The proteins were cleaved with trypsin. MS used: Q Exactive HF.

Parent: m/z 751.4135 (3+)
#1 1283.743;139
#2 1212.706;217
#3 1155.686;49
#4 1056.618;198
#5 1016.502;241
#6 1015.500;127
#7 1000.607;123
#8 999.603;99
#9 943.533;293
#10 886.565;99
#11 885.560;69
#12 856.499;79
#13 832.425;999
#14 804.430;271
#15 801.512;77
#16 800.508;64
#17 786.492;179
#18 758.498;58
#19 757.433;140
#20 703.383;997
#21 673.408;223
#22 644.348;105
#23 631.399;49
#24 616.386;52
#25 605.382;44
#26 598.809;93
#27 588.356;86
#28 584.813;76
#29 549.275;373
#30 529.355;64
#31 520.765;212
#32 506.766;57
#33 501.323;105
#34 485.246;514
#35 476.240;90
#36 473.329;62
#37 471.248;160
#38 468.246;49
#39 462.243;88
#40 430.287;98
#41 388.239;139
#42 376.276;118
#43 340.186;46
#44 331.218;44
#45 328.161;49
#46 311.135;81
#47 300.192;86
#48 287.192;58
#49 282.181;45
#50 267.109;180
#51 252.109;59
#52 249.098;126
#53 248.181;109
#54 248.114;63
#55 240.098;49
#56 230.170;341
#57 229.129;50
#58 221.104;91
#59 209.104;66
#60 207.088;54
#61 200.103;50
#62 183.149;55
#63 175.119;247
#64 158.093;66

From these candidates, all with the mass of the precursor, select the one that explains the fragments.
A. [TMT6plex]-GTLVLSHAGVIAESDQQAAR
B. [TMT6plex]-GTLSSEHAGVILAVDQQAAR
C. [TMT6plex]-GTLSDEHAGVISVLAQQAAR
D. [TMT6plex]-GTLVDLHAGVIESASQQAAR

C, which is [TMT6plex]-GTLSDEHAGVISVLAQQAAR.

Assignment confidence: 0.99
Explained peaks: 158.093 y(1)-NH3 | 175.119 y(1) | 200.103 int(AQ) | 209.104 int(HA) | 229.129 y(2)-NH3 | 230.170 intact tag | 249.098 int(EH-H2O) | 267.109 int(EH) | 282.181 int(VIS-H2O) | 287.192 b(1) | 300.192 int(VIS) | 328.161 int(AQQ) | 388.239 b(2) | 473.329 a(3) | 476.240 b(7)-H2O 2+ | 485.246 b(7) 2+ | 501.323 b(3) | 520.765 b(8) 2+ | 549.275 b(9) 2+ | 588.356 b(4) | 598.809 b(10) 2+ | 644.348 y(6) | 703.383 b(5) | 757.433 y(7) | 804.430 a(6) | 832.425 b(6) | 856.499 y(8) | 943.533 y(9) | 1056.618 y(10) | 1155.686 y(11) | 1212.706 y(12) | 1283.743 y(13)